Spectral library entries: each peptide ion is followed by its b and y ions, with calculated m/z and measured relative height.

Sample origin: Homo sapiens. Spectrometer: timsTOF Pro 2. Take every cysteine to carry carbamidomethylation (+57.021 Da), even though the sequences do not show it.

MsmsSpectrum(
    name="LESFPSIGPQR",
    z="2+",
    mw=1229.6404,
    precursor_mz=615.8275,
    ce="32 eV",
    data=[(457.2518, 44, "y4"), (477.2344, 48, "b4"), (657.3679, 9, "y6"), (754.4206, 72, "y7"), (901.4890, 38, "y8"), (928.4775, 100, "b9"), (988.5211, 51, "y9"), (1117.5636, 52, "y10")]
)

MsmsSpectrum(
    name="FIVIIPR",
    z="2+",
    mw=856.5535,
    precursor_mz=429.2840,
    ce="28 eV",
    data=[(261.1598, 54, "b2"), (360.2282, 50, "b3"), (385.2558, 36, "y3"), (498.3398, 81, "y4"), (597.4083, 100, "y5"), (710.4923, 58, "y6")]
)

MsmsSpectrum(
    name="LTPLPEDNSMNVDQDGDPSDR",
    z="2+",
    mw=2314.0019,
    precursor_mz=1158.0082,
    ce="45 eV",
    data=[(312.1918, 53, "b3"), (425.2758, 31, "b4"), (474.2307, 17, "y4"), (646.2791, 42, "y6"), (766.3981, 100, "b7"), (1098.5135, 41, "b10"), (1212.5565, 44, "b11")]
)

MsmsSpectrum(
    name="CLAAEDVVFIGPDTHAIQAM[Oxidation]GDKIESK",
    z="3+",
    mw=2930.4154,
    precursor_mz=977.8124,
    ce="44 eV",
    data=[(274.1220, 80, "b2"), (345.1591, 32, "b3"), (416.1962, 46, "b4"), (545.2388, 44, "b5"), (561.7766, 100, "y10(2+)"), (604.3665, 78, "y5"), (660.2657, 67, "b6"), (722.3666, 81, "y13(2+)"), (759.3342, 34, "b7"), (776.4149, 37, "y7"), (813.3851, 37, "b15(2+)"), (848.9036, 58, "b16(2+)"), (858.4026, 67, "b8"), (907.4411, 59, "y17(2+)"), (923.4503, 42, "y8"), (963.9831, 71, "y18(2+)"), (1005.4710, 28, "b9"), (1037.5173, 58, "y19(2+)"), (1087.0515, 61, "y20(2+)"), (1118.5551, 52, "b10"), (1122.5459, 10, "y10"), (1136.5857, 65, "y21(2+)"), (1175.5765, 53, "b11"), (1194.0992, 42, "y22(2+)"), (1258.6205, 51, "y23(2+)"), (1294.1390, 74, "y24(2+)"), (1329.6576, 53, "y25(2+)")]
)

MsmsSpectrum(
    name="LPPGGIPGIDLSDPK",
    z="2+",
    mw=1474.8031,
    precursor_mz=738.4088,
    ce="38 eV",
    data=[(211.1441, 55, "b2"), (244.1656, 61, "y2"), (308.1969, 41, "b3"), (422.2398, 49, "b5"), (535.3239, 51, "b6"), (559.3086, 100, "y5"), (674.3356, 40, "y6"), (787.4196, 36, "y7"), (941.4938, 85, "y9"), (1111.5994, 46, "y11"), (1168.6208, 41, "y12"), (1232.6521, 54, "b13"), (1265.6736, 76, "y13"), (1362.7263, 27, "y14")]
)

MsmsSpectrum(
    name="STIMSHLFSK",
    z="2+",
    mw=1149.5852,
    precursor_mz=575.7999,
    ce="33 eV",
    data=[(234.1448, 69, "y2"), (302.1711, 16, "b3"), (381.2133, 59, "y3"), (433.2115, 52, "b4"), (494.2973, 46, "y4"), (520.2435, 30, "b5"), (631.3562, 46, "y5"), (657.3025, 29, "b6"), (718.3882, 92, "y6"), (770.3865, 43, "b7"), (849.4287, 100, "y7"), (917.4550, 32, "b8"), (962.5128, 53, "y8"), (1004.4870, 16, "b9")]
)

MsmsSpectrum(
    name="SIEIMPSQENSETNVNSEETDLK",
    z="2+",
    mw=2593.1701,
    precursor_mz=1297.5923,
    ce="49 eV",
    data=[(330.1660, 100, "b3"), (443.2500, 61, "b4"), (574.2905, 76, "b5"), (935.4316, 81, "y8"), (1148.5430, 67, "y10"), (1249.5907, 94, "y11"), (1345.5940, 53, "b12"), (1659.7531, 19, "b15")]
)

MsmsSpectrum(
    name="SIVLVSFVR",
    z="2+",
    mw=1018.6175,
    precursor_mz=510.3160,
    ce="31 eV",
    data=[(300.1918, 70, "b3"), (413.2758, 73, "b4"), (508.2878, 84, "y4"), (607.3562, 53, "y5"), (720.4403, 100, "y6"), (819.5087, 85, "y7")]
)

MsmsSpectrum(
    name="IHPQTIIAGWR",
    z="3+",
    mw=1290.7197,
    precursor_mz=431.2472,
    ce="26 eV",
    data=[(251.1503, 34, "b2"), (361.1983, 34, "y2"), (418.2197, 100, "y3"), (476.2616, 38, "b4"), (489.2568, 98, "y4"), (559.3113, 38, "b10(2+)"), (577.3093, 65, "b5"), (602.3409, 73, "y5"), (690.3933, 51, "b6"), (715.4250, 31, "y6"), (803.4774, 21, "b7"), (816.4727, 35, "y7")]
)

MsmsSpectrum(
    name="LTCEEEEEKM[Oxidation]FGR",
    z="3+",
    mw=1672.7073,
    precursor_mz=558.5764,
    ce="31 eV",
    data=[(379.2088, 100, "y3"), (521.2371, 56, "y8(2+)"), (650.2797, 95, "y10(2+)"), (654.3392, 44, "y5"), (730.2950, 84, "y11(2+)"), (750.3051, 95, "b12(2+)"), (780.8189, 89, "y12(2+)"), (1041.4669, 57, "y8"), (1299.5521, 41, "y10")]
)